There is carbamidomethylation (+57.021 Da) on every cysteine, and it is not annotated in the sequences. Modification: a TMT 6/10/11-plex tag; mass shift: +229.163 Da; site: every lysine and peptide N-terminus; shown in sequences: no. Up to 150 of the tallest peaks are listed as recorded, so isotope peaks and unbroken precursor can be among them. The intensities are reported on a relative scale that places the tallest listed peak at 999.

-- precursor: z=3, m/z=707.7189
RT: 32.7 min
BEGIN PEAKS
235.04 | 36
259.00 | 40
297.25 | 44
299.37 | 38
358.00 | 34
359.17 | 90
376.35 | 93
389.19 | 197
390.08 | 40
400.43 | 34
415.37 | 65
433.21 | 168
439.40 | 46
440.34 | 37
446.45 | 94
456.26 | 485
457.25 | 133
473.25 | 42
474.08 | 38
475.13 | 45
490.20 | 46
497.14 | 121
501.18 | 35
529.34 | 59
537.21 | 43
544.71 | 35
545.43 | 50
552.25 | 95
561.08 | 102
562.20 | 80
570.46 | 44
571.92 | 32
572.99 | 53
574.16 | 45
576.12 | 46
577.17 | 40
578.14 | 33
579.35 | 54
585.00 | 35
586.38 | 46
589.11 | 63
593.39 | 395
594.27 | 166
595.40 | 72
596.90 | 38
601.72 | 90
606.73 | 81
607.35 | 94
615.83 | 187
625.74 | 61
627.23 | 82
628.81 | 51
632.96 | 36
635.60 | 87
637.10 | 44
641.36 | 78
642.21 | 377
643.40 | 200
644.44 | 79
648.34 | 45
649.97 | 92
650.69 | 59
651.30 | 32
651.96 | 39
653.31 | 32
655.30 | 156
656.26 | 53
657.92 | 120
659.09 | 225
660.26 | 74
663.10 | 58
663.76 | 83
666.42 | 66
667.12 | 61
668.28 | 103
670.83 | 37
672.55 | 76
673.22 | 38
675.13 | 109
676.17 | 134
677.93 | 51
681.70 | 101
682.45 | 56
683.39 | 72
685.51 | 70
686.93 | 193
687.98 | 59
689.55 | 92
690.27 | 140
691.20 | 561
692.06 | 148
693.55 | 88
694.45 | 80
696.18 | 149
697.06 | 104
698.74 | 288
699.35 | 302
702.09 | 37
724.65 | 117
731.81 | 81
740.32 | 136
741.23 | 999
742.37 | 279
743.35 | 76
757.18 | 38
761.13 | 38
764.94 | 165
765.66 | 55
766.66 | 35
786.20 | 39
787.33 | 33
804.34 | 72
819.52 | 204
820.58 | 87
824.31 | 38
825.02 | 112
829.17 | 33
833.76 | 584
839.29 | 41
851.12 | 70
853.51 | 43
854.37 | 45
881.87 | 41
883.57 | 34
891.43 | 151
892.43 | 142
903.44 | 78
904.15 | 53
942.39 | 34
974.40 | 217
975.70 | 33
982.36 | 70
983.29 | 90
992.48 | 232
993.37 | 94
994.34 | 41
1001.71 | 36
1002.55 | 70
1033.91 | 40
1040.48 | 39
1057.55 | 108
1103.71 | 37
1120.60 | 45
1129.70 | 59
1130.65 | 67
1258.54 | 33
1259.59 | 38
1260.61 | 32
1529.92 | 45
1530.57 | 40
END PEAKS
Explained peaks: y4 = 456.26; y5 = 593.39; y8 = 891.43; y8^2+ = 446.45; y9 = 992.48; y9^2+ = 497.14; y10 = 1120.60; y10^2+ = 561.08; y12^2+ = 691.20; y13^2+ = 740.32; b4 = 642.21; b5 = 741.23; b9^2+ = 615.83; b12^2+ = 764.94; b9-18^2+ = 606.73; b11-18^2+ = 699.35; y3 or b1 = 359.17; y15^2+ or b13^2+ = 833.76; y4 isotope = 457.25; y5 isotope = 594.27; b4 isotope = 643.40; b5 isotope = 742.37; y9 isotope = 993.37
Proposed peptide: EPADVPYQTGQLHPAIR
Confidence in the match: confident, 99%
Chemical formula: C92[13C]4H150N25[15N]O28
Monoisotopic mass: 2120.1217 Da
Error: +6.2 ppm
Share of listed intensity explained: 40%
Backbone bonds with an ion: 7 of 16
Protein: Receptor-type tyrosine-protein phosphatase mu (PTPRM, P28827)
Position in protein: 865-881
Neutral mass: 2120.135 Da
Stretches of unproven order: E1-D4, P6-Y7, G10-L12, P14-R17

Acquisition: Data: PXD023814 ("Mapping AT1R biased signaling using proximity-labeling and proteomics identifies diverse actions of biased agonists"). This one is from Homo sapiens. The peptides come from proteins digested with trypsin. MS/MS fragmentation: CID. Expect fragment mass errors of up to 0.5 m/z.